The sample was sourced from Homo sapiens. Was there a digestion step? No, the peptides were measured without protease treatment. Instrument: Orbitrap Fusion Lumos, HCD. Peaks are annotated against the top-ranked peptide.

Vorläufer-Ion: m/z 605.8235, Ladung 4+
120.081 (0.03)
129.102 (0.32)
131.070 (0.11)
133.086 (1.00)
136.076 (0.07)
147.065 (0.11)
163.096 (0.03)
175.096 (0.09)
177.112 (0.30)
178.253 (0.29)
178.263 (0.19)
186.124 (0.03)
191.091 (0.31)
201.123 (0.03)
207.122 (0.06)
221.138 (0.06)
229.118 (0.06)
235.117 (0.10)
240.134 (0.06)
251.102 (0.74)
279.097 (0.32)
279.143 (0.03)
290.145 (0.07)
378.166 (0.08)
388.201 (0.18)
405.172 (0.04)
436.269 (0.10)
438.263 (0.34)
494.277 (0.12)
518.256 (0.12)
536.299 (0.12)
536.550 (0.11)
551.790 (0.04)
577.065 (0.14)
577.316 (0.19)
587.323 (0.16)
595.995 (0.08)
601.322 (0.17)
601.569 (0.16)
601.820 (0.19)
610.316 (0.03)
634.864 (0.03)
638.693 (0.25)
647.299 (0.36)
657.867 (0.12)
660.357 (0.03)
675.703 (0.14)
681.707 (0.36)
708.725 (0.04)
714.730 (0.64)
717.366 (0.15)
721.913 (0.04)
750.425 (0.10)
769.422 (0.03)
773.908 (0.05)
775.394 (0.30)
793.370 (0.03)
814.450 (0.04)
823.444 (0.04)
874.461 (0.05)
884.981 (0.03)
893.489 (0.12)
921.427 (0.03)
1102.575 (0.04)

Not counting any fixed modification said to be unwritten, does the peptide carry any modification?
No, none.

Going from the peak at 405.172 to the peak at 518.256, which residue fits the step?
Peak-to-peak difference 113.084; matches leucine or isoleucine (L/I), residue mass 113.084.

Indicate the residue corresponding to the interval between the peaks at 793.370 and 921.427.
For a gap of 128.057, the match is glutamine (Q), with residue mass 128.059.

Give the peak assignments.
mz,ion
290.145,y2 +RD
405.172,y3 +D
518.256,y4 +L
647.299,y5 +E
775.394,y6 +K
388.201,y6(2+)
874.461,y7 +V
494.277,y8(2+) +L
1102.575,y9 +D
551.790,y9(2+)
601.322,y10(2+) +V
657.867,y11(2+) +I
721.913,y12(2+) +K
750.425,y13(2+) +G
814.450,y14(2+) +Q
893.489,y16(2+) +GT
595.995,y16(3+)
638.693,y17(3+) +K
681.707,y18(3+) +E
714.730,y19(3+) +V
536.299,y19(4+)
577.065,y20(4+) +Y
279.097,b2 +DY
378.166,b3 +V
793.370,b7
921.427,b8 +Q
610.316,b11(2+) +GKI
717.366,b13(2+) +VD
773.908,b14(2+) +L
823.444,b15(2+) +V
884.981,y16-NH3(2+)
251.102,a2
601.569,prec-NH3(4+)
186.124,internal KG
201.123,internal VE-CO
229.118,internal VE
136.076,Imm-Y
536.550,y19(4+) iso1
577.316,y20(4+) iso1
601.820,prec-NH3(4+) iso1

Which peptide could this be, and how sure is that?
DYVEKGTQGKIVDLVKELDRD (almost certain)